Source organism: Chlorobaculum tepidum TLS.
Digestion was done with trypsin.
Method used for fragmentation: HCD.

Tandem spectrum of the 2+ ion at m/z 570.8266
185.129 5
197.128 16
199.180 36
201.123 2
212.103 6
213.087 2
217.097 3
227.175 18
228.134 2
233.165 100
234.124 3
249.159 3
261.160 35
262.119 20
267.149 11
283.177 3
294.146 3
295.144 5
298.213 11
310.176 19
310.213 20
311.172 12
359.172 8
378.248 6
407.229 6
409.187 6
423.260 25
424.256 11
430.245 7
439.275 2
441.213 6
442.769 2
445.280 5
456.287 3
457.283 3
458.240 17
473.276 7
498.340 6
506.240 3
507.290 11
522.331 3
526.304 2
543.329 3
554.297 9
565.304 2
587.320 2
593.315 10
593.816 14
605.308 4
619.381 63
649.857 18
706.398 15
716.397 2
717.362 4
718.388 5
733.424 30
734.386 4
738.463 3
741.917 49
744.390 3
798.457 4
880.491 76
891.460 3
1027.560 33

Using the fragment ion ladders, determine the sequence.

Precursor (2+) at m/z 570.8266: neutral mass 1139.639 Da.

Take water plus a proton (19.018) as the start and read the y series from the C-terminus:
y2 310.176: +291.158 = a gap consistent with K + Y
y3 423.260: +113.084 = L/I
y4 522.331: +99.071 = V
y5 619.381: +97.050 = P
y6 733.424: +114.043 = N
y7 880.491: +147.067 = F
y8 1027.560: +147.069 = F
Last y ion to whole peptide (MH+): 113.09 = L/I

Take a proton (1.007) as the start and read the b series from the N-terminus:
b2 261.160: +260.153 = a gap consistent with F + L/I
b 718.388: +457.228 = an unread stretch
What remains between the final b ion and the whole peptide (MH+, less water)? 404.25 = an unread stretch

The steps fix LFFNPVL[291.158 Da], where a mass stands for residues that they leave open. Any L could be I.

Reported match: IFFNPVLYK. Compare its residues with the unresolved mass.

YK weighs 291.158, for the gap of 291.158.
Whole peptide: calculated 1139.638 Da, measured 1139.639.

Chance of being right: 99%
Peak labels:
m/z 197.128: PV internal
m/z 212.103: NP internal
m/z 233.165: a2
m/z 234.124: FN-CO internal
m/z 261.160: b2
m/z 262.119: FN internal
m/z 267.149: FF-CO internal
m/z 295.144: FF internal
m/z 310.176: y2
m/z 310.213: PVL internal
m/z 311.172: NPV internal
m/z 359.172: FNP internal
m/z 409.187: FFN internal
m/z 423.260: y3
m/z 424.256: NPVL internal
m/z 458.240: FNPV internal
m/z 473.276: PVLY internal
m/z 506.240: FFNP internal
m/z 522.331: y4
m/z 619.381: y5
m/z 716.397: y6-NH3
m/z 718.388: b6
m/z 733.424: y6
m/z 880.491: y7
m/z 1027.560: y8